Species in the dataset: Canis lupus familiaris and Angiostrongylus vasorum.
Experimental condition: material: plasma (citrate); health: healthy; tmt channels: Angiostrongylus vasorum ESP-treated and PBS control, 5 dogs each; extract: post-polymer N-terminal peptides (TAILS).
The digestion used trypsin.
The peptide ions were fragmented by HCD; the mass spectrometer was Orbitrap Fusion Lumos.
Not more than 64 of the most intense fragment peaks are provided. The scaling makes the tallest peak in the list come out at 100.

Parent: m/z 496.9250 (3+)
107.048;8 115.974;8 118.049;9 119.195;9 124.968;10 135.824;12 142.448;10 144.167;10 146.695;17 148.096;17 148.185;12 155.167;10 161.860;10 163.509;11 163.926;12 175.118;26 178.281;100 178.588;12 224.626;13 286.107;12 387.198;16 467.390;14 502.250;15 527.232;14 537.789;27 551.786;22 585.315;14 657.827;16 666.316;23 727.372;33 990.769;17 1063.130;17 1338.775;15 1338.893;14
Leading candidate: [TMT6plex]-DSSSRPSGVPDR
Probability correct: 60%
Runners-up: none in contention
Matched peaks: 727.372 y7, 175.118 y1, 551.786 b9²⁺, 387.198 y3, 657.827 b11²⁺, 502.250 b8²⁺